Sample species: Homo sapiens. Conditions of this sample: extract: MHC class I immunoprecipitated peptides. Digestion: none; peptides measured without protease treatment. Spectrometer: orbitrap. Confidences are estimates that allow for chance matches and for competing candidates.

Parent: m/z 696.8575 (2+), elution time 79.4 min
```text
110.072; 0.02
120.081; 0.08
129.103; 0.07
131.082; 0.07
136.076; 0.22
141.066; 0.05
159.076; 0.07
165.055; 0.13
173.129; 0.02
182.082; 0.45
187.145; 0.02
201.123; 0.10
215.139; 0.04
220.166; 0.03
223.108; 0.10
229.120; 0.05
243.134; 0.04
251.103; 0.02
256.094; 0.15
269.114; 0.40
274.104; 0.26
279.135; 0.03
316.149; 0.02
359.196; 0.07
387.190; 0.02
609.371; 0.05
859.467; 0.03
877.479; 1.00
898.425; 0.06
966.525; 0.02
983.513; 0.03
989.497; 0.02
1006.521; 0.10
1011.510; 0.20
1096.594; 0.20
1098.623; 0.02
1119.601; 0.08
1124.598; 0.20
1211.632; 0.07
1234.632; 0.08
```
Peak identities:
131.082 a2
136.076 immonium Y
141.066 b2-H2O
159.076 b2
173.129 LS-CO internal
182.082 y1
201.123 LS internal
215.139 LE-CO internal
229.120 DL internal
243.134 LE internal
251.103 y2-H2O
256.094 b3-H2O
269.114 y2
274.104 b3
316.149 SDL internal
387.190 b4
609.371 PRELL internal
859.467 y7-H2O
877.479 y7
898.425 b8
983.513 a9
989.497 y8-NH3
1006.521 y8
1011.510 b9
1096.594 a10
1119.601 y9
1124.598 b10
1211.632 b11
1234.632 y10
Ranked matches: {"ASDLEPRELLSY": "high, 99%"}
Precursor error: +5.2 ppm
Cleavages seen: 8 of 11
From protein: Protocadherin gamma-B1 (PCDHGB1, Q9Y5G3)
Location: 489-500